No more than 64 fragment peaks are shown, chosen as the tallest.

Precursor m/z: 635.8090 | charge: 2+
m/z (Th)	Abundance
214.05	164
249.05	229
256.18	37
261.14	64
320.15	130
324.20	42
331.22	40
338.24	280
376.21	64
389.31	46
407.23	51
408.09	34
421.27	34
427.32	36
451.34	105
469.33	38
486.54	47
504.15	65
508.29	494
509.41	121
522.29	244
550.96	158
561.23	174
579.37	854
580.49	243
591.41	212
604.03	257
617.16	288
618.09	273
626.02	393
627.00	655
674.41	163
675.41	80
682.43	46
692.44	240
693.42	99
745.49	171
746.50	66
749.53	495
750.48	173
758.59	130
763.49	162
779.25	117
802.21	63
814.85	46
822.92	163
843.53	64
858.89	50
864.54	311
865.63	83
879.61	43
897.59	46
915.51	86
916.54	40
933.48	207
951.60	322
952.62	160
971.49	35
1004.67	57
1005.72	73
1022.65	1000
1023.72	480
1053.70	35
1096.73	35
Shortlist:
  TM(ox)ASDGLAGLYR (toss-up)
  TM(ox)ASDGIAGLYR (toss-up)
Mass alone cannot separate the I and L versions.
Precursor neutral mass: 1269.603 Da
Marked peaks (best match):
ion	m/z
y2	338.24
y3	451.34
y4	508.29
y5	579.37
y6	692.44
y7	749.53
y8	864.54
y9	951.60
y10	1022.65
b2	249.05
b3	320.15
b4	407.23
b5	522.29
b8	763.49
b10	933.48
y10-H2O	1004.67
b4-H2O	389.31
b5-H2O	504.15
b6-H2O	561.23
b7-H2O	674.41
b8-H2O	745.49
b10-H2O	915.51
precursor-H2O^2+	627.00
y4 isotope	509.41
y5 isotope	580.49
y6 isotope	693.42
b8-H2O isotope	746.50
y7 isotope	750.48
y8 isotope	865.63
b10-H2O isotope	916.54
y9 isotope	952.62
y10 isotope	1023.72

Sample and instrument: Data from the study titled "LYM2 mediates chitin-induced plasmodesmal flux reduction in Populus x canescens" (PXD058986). organism=Populus tremula x Populus alba. The study asks whether poplar LYM2 paralogs and PcLYM2-2 splice variants are made as proteins and bind chitin. Leaf protein extracts of soil-grown grey poplar were enriched on chitin magnetic beads, and the pull-downs were separated by SDS-PAGE, digested in-gel and analysed by LC-MS/MS; there is no control group. The sample: strain: INRA 717-1B4; material: leaf; extract: chitin bead affinity pull-down, SDS-PAGE gel slice in-gel tryptic digest. For digestion, trypsin was used. Tandem mass spectra were obtained on LTQ Orbitrap Velos. Fragment masses are of low resolution, good to about 0.5 m/z.